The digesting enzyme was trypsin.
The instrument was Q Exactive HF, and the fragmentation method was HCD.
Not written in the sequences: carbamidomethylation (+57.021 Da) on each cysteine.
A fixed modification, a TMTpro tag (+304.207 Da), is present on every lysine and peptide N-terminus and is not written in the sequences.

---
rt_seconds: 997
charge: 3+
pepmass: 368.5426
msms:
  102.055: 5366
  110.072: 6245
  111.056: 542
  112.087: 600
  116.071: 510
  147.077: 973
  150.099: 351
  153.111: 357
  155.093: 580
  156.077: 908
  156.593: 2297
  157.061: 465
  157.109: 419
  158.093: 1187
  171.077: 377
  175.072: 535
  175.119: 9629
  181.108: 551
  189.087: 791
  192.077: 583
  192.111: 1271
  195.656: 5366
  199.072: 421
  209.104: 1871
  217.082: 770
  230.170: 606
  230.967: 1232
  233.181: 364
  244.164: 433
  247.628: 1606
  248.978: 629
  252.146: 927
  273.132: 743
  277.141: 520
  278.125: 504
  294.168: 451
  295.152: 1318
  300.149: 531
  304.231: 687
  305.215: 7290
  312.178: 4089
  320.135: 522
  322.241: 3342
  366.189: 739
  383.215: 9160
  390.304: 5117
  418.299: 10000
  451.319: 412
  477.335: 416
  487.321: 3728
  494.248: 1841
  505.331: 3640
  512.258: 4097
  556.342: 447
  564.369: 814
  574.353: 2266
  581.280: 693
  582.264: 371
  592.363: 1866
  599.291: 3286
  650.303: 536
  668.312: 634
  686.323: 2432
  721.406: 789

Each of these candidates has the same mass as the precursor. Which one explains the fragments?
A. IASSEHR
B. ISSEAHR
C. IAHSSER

Option B: ISSEAHR.

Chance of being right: 99%
Fragment ions:
- 175.119: y1
- 312.178: y2
- 156.593: y2^2
- 383.215: y3
- 192.111: y3^2
- 512.258: y4
- 599.291: y5
- 300.149: y5^2
- 686.323: y6
- 418.299: b1
- 505.331: b2
- 592.363: b3
- 721.406: b4
- 157.109: y1-18
- 158.093: y1-17
- 294.168: y2-18
- 295.152: y2-17
- 366.189: y3-17
- 494.248: y4-18
- 247.628: y4-18^2
- 581.280: y5-18
- 582.264: y5-17
- 668.312: y6-18
- 487.321: b2-18
- 574.353: b3-18
- 390.304: a1
- 477.335: a2
- 564.369: a3
- 147.077: int. SS-28
- 157.061: int. SS-18
- 175.072: int. SS
- 181.108: int. AH-28
- 189.087: int. SE-28
- 199.072: int. SE-18
- 209.104: int. AH
- 217.082: int. SE
- 102.055: Imm-E
- 110.072: Imm-H
- 112.087: Imm-R-17
- 305.215: intact tag